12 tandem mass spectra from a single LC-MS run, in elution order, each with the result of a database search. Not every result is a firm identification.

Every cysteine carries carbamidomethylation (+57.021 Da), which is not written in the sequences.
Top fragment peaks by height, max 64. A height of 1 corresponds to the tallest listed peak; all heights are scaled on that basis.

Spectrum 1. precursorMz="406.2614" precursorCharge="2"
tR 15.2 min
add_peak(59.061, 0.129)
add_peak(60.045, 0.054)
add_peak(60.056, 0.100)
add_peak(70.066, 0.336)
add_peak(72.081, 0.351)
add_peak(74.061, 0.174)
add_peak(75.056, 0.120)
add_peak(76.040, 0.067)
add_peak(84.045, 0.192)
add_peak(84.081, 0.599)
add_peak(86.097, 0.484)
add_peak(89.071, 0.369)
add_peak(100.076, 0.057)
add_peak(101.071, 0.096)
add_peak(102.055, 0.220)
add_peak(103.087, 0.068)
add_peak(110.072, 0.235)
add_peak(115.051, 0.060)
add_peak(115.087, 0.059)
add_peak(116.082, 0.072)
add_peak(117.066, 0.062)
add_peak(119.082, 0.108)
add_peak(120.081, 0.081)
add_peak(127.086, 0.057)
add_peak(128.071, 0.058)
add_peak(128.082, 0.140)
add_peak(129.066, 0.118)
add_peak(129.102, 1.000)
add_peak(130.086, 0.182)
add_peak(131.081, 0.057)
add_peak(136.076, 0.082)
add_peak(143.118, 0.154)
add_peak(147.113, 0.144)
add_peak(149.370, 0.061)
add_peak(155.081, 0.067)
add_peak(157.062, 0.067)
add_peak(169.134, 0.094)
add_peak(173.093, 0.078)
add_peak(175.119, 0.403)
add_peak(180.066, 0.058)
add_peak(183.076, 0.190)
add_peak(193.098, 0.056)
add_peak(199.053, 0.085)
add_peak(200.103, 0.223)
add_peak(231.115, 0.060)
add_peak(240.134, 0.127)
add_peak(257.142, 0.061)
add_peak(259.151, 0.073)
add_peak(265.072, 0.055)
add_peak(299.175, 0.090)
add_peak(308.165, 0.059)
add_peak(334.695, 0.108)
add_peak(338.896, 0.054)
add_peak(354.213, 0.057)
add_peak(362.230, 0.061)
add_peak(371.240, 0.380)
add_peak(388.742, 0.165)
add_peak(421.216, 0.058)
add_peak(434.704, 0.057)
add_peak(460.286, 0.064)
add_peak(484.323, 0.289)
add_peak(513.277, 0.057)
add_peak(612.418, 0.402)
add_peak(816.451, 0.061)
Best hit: AQKLPVR
P(correct): 70%
Alternative assignments: n/a
What each peak is:
  84.081 K-NH3 immonium
  86.097 L/I immonium
  175.119 y(1)
  612.418 y(5)
  371.240 y(3)
  72.081 V immonium
  70.066 P immonium
  484.323 y(4)
  200.103 b(2)
  84.045 Q-NH3 immonium
  183.076 b(2)-NH3
  101.071 Q immonium
  362.230 y(6)-NH3 2+
  354.213 y(3)-NH3

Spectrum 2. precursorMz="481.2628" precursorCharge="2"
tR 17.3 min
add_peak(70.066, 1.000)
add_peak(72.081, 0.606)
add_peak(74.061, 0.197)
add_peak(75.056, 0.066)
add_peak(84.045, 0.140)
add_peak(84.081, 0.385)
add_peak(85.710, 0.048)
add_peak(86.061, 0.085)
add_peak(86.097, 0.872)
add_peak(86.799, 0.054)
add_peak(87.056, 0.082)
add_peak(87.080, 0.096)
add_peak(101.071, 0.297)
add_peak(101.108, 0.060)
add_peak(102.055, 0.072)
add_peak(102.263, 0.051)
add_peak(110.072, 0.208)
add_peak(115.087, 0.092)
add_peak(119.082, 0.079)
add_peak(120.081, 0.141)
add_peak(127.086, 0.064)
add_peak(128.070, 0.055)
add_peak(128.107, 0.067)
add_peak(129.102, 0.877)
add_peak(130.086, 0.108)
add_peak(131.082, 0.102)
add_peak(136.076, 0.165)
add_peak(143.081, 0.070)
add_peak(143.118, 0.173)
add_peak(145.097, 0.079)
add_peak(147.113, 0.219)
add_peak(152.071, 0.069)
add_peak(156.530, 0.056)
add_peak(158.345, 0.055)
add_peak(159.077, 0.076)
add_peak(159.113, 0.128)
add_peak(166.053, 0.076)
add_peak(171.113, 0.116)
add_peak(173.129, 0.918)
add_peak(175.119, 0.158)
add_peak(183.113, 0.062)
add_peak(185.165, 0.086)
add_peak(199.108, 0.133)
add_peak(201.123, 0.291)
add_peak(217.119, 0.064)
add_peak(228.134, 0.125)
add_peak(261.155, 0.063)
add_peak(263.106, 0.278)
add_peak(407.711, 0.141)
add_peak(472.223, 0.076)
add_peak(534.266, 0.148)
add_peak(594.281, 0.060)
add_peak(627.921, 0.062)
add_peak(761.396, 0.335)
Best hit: TVVQCLNK
P(correct): 65%
Alternative assignments: n/a
What each peak is:
  173.129 a(2)
  129.102 y(1)-H2O
  86.097 L/I immonium
  72.081 V immonium
  84.081 K-NH3 immonium
  761.396 y(6)
  101.071 Q immonium
  201.123 b(2)
  147.113 y(1)
  74.061 a(1)
  534.266 y(4)
  84.045 Q-NH3 immonium
  130.086 y(1)-NH3
  87.056 N immonium
  261.155 y(2)
  183.113 b(2)-H2O
  101.108 K immonium

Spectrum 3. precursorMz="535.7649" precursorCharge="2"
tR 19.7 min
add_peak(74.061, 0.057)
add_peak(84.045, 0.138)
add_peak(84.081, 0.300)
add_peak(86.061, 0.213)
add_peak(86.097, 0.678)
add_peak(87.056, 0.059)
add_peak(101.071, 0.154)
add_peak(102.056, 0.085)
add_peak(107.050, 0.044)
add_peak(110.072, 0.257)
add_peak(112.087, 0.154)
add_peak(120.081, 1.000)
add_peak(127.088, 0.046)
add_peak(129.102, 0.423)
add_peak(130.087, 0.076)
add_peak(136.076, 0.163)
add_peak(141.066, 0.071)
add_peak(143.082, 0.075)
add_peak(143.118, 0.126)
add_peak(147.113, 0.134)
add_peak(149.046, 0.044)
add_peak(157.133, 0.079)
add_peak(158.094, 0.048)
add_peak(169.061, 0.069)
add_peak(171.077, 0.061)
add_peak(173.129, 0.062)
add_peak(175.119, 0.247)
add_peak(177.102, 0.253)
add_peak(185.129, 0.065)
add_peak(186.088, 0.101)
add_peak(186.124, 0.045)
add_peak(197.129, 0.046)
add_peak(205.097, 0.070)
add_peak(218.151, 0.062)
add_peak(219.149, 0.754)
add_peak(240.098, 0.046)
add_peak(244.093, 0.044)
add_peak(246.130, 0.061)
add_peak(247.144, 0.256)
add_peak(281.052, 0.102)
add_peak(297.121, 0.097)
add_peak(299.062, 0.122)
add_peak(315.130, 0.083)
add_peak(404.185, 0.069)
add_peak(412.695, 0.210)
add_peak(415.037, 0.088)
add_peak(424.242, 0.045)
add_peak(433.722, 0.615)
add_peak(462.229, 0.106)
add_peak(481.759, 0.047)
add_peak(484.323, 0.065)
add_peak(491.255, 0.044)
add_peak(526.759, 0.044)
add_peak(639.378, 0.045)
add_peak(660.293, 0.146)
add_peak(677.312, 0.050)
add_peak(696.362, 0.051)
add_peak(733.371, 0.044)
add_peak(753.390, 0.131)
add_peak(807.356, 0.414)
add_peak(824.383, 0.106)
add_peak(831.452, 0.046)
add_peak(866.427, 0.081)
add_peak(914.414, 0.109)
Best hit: FVFGECRR
P(correct): 75%
Alternative assignments: n/a
What each peak is:
  120.081 F immonium
  219.149 a(2)
  807.356 y(6)-NH3
  247.144 b(2)
  175.119 y(1)
  412.695 y(6) 2+
  112.087 R-NH3 immonium
  660.293 y(5)-NH3
  84.045 E-H2O immonium
  824.383 y(6)
  462.229 y(7) 2+
  102.056 E immonium
  404.185 y(6)-NH3 2+
  677.312 y(5)
  158.094 y(1)-NH3
  491.255 y(3)
  526.759 parent-H2O 2+

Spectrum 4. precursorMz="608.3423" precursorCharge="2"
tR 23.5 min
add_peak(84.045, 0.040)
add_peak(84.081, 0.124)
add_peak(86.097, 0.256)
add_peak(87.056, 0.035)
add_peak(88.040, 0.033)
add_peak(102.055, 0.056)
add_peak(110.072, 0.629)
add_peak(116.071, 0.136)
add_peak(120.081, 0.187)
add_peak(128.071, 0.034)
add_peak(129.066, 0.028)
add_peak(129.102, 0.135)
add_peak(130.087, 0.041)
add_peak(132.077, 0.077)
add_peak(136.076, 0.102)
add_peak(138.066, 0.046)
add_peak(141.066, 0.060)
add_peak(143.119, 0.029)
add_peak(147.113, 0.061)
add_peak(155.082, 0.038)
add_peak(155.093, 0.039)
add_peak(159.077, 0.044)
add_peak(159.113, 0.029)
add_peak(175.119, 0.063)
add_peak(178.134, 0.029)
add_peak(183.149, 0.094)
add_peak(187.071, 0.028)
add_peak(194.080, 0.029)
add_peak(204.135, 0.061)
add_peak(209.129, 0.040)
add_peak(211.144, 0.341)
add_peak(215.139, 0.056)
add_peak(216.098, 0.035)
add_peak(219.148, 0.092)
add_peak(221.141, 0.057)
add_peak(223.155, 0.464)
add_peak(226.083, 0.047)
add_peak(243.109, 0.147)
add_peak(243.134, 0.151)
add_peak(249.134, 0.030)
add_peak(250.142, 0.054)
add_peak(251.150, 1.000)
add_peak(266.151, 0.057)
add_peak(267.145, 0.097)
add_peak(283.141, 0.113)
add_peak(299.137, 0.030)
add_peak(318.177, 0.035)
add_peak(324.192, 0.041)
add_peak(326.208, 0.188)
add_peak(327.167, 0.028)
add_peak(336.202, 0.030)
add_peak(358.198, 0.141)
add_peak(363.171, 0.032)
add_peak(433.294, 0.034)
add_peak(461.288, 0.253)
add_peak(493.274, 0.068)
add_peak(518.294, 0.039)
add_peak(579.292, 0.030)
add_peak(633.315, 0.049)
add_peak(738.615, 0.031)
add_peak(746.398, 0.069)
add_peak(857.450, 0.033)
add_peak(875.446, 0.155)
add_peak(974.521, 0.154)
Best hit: unidentified

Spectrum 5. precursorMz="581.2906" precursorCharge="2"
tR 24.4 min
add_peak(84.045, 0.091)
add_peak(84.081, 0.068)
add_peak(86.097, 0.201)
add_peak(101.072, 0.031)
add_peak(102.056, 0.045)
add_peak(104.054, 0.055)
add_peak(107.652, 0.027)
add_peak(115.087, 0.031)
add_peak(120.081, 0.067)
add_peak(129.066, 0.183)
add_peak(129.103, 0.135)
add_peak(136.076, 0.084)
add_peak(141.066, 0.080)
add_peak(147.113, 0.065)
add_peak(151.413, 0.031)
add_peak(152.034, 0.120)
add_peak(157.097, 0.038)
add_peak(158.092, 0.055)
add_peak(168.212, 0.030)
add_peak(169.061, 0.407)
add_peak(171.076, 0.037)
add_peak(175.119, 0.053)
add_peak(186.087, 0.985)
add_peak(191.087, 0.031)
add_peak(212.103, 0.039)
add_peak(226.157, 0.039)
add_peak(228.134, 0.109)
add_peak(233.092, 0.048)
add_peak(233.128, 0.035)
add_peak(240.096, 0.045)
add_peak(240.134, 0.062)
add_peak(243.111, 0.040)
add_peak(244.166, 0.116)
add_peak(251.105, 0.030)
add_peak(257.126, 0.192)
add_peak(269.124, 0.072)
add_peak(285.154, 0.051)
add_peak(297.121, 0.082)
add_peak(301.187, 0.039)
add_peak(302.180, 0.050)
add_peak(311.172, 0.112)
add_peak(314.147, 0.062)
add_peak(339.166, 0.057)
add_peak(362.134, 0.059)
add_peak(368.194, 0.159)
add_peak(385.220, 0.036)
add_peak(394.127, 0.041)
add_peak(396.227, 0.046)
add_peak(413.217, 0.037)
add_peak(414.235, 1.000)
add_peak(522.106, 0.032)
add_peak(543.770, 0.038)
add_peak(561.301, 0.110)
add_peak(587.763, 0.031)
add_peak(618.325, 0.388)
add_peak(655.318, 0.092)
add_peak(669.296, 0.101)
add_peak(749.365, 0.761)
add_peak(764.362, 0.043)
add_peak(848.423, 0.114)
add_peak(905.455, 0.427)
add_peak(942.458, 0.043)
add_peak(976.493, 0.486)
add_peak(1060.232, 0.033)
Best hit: not identified

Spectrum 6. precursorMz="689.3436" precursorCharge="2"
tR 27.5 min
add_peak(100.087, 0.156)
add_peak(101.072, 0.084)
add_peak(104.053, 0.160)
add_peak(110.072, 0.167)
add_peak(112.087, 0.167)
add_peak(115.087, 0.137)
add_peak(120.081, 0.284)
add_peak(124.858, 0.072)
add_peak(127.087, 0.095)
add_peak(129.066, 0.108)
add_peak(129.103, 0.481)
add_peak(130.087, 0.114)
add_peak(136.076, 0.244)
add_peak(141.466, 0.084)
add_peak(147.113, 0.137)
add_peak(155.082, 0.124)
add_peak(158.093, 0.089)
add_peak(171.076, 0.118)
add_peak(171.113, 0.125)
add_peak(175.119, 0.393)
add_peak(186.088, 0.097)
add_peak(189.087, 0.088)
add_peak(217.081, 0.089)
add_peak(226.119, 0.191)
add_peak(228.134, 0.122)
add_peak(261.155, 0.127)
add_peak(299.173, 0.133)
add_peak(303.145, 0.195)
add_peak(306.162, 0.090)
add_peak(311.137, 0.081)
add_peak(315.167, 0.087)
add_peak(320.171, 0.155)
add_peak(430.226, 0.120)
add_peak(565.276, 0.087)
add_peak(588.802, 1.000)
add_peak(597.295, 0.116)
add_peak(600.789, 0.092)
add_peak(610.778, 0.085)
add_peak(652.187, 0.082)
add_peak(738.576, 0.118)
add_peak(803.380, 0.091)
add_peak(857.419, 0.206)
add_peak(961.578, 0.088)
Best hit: not identified

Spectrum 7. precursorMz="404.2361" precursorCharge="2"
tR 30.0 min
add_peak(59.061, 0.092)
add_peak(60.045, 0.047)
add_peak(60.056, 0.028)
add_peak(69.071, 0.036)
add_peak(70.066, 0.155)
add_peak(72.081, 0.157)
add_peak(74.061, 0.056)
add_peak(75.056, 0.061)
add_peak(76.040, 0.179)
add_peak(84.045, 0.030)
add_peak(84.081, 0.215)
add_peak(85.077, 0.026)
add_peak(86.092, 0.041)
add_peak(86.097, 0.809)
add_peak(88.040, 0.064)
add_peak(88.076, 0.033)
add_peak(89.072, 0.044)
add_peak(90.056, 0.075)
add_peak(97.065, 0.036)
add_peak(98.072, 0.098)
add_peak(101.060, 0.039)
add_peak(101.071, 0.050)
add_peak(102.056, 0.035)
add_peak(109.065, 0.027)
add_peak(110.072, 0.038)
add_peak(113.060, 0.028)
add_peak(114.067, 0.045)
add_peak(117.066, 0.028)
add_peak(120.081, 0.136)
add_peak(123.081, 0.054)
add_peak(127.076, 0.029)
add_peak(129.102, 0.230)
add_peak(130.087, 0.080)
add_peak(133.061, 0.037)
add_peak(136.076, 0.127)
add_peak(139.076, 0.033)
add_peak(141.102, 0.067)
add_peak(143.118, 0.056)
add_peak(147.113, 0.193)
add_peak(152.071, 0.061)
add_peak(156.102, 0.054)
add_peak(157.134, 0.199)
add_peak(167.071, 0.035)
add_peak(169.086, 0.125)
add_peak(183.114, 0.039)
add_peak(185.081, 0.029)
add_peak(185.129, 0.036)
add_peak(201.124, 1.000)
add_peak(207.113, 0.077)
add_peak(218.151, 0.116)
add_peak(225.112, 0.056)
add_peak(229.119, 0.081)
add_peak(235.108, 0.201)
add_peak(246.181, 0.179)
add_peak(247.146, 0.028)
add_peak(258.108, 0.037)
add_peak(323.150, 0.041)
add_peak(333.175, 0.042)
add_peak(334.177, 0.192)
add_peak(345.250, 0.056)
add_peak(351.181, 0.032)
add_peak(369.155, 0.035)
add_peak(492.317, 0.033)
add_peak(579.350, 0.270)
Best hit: DISFVVK
P(correct): 85%
Alternative assignments: n/a
Matched intensity: 61%
What each peak is:
  201.124 a(2)
  86.097 L/I immonium
  579.350 y(5)
  129.102 y(1)-H2O
  84.081 K-NH3 immonium
  235.108 SF internal
  147.113 y(1)
  334.177 SFV internal
  246.181 y(2)
  72.081 V immonium
  120.081 F immonium
  229.119 b(2)
  130.087 y(1)-NH3
  207.113 SF-CO internal
  88.040 a(1)
  345.250 y(3)
  60.045 S immonium
  492.317 y(4)
  247.146 FV internal

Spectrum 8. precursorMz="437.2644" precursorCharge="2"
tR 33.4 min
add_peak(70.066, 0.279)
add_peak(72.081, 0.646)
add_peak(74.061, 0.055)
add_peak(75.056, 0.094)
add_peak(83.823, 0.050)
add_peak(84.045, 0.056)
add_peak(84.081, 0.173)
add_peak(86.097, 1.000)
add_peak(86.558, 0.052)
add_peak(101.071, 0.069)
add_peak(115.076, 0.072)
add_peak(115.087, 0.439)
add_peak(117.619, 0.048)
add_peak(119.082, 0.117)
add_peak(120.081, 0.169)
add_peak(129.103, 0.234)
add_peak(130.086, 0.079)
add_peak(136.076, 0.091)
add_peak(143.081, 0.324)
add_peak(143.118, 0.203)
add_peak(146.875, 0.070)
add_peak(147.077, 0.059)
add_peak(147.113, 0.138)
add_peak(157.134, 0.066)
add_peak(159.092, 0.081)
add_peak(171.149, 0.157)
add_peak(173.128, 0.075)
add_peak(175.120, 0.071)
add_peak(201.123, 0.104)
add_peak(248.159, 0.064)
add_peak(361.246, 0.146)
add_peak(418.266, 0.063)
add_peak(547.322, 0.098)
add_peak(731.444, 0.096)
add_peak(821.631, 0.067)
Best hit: AAALWTLK
P(correct): 65%
Alternative assignments: n/a
What each peak is:
  86.097 L/I immonium
  115.087 a(2)
  143.081 b(2)
  129.103 y(1)-H2O
  84.081 K-NH3 immonium
  361.246 y(3)
  147.113 y(1)
  547.322 y(4)
  731.444 y(6)
  159.092 W immonium
  130.086 y(1)-NH3
  74.061 T immonium

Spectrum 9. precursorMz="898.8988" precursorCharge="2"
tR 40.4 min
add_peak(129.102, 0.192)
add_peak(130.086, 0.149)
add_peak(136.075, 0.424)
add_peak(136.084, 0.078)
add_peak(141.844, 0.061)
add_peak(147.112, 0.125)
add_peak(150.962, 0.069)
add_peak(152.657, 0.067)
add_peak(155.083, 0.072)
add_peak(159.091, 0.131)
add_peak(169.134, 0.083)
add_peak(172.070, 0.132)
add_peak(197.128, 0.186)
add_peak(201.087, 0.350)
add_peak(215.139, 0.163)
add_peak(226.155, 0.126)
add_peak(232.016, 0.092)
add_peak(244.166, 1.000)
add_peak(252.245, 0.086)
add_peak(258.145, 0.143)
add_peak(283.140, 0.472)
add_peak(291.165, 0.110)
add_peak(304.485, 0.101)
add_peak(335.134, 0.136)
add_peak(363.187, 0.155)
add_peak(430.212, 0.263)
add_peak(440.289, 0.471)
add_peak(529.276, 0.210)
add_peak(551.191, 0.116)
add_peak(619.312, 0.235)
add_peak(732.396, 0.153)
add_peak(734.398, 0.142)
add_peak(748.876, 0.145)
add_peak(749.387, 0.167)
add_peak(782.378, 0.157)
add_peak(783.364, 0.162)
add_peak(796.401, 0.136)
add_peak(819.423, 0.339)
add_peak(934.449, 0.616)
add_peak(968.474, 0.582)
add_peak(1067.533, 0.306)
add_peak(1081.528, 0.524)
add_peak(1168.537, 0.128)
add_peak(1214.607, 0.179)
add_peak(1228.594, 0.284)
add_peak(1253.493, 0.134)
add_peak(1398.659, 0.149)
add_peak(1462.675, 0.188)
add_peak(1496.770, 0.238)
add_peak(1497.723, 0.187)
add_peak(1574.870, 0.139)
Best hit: unidentified

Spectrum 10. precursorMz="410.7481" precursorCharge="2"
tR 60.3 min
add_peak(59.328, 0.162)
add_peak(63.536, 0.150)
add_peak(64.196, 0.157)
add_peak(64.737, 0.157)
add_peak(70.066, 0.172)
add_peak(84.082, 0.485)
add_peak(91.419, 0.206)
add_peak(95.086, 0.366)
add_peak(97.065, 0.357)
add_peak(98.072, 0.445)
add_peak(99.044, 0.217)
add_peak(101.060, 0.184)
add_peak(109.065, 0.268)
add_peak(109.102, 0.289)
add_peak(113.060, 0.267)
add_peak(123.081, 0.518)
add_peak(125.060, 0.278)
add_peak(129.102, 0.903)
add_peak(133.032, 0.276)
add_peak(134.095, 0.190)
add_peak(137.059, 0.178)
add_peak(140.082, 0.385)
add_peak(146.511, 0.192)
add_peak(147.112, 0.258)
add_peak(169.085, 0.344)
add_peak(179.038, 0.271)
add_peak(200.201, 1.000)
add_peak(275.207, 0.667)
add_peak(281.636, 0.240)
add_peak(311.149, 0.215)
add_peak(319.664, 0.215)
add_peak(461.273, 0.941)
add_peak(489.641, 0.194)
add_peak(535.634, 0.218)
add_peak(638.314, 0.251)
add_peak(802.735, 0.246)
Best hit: unidentified

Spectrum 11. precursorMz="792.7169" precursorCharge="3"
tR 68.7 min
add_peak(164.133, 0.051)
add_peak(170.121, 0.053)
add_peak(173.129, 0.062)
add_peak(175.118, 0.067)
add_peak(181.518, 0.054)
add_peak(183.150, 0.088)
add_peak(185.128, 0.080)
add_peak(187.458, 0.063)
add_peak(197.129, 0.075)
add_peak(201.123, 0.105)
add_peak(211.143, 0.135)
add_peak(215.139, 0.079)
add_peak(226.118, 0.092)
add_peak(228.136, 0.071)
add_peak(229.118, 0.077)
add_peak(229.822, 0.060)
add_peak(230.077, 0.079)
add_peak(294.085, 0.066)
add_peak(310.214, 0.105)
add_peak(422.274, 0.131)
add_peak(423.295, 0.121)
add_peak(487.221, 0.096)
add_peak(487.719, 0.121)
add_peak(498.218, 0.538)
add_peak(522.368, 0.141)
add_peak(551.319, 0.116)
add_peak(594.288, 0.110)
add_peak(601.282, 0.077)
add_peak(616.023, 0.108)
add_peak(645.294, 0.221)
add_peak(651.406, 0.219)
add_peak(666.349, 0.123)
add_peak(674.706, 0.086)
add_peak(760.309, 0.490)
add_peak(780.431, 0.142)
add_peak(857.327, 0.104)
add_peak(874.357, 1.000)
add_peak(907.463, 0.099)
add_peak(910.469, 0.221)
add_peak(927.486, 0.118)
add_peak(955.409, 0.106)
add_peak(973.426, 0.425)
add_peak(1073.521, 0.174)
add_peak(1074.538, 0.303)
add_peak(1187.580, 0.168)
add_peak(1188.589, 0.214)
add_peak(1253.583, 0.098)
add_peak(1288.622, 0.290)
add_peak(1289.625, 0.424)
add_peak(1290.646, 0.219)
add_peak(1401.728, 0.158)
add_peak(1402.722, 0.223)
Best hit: unidentified

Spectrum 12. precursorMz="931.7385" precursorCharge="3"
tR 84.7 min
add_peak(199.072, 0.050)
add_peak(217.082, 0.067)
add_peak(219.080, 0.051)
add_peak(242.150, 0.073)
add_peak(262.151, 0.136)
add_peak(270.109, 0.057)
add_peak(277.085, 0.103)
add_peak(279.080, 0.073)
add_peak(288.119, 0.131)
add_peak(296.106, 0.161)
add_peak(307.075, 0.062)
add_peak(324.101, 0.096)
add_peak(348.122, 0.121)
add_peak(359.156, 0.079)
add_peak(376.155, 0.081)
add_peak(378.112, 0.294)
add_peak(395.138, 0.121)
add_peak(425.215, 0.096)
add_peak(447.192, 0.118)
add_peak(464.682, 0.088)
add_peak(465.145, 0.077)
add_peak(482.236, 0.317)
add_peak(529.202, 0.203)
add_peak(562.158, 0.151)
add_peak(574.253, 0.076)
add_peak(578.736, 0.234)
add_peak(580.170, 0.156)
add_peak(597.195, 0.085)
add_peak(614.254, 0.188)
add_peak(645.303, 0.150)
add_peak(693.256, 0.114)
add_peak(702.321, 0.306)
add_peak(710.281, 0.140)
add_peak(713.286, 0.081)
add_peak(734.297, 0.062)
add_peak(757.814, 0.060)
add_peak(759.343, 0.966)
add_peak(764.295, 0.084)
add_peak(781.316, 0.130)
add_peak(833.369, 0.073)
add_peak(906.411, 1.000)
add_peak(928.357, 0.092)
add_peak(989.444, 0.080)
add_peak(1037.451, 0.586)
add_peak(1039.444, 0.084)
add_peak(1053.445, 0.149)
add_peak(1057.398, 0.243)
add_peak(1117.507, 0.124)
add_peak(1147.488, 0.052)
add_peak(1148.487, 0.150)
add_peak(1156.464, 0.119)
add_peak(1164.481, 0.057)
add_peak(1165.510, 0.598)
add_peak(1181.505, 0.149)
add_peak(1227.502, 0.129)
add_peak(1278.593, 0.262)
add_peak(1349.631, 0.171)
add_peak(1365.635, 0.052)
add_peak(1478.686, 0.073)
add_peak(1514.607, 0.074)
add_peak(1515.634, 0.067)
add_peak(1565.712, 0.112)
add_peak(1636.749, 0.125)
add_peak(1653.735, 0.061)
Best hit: no confident match
Several fragments fit a peptide of similar m/z: CYASDIAMEVASEAIQM[Oxidation]FGGYGYSR/3 at m/z 931.40, with y(2) 262.151, b(2) 324.101, b(3) 395.138, y(3) 425.215, y(4) 482.236, b(5) 597.195, y(5) 645.303, y(6) 702.321, b(6) 710.281, y(7) 759.343, b(7) 781.316, y(8) 906.411, y(9) 1053.445, y(10) 1181.505

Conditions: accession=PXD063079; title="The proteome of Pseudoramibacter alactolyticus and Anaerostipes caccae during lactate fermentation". Species in the dataset: Anaerostipes caccae and Pseudoramibacter alactolyticus. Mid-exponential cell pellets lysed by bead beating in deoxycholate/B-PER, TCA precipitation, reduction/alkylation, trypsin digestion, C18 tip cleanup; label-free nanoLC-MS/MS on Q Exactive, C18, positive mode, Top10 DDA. Cleaved with trypsin. Instrument = Q Exactive; fragmentation = HCD.